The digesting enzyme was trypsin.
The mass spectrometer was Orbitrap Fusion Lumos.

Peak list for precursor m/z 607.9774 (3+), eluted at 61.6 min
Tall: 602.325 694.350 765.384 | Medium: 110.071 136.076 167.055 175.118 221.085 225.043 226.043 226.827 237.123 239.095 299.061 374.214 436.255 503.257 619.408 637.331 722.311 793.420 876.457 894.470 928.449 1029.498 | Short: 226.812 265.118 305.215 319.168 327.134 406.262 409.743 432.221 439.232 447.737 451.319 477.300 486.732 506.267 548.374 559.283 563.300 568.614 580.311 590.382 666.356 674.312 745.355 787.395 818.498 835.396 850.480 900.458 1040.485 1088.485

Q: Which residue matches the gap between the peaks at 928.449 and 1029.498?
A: The peaks are 101.049 apart, matching threonine (T) with residue mass 101.048.

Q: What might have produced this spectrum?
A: (tmtpro)-MSGGGVTYYVEQAR
Reliability: confident

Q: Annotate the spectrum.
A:
136.076  immonium Y
175.118  y1
237.123  int. TY-CO
265.118  int. TY
305.215  tag ion
327.134  int. YY
374.214  y3
436.255  b1
503.257  y4
580.311  b3
602.325  y5
637.331  b4
666.356  a5
694.350  b5
765.384  y6
793.420  b6
876.457  b7-H2O
894.470  b7
928.449  y7
1029.498  y8

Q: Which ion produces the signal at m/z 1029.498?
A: m/z 1029.498 = y8; the last 8 residues (TYYVEQAR), charge 1+.

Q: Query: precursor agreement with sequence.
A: The calculated m/z equals 607.9757; accordingly, the error equals +2.8 ppm.

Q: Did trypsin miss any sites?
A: The peptide contains none.

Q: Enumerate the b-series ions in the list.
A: b1, b3, b4, b5, b6 and b7.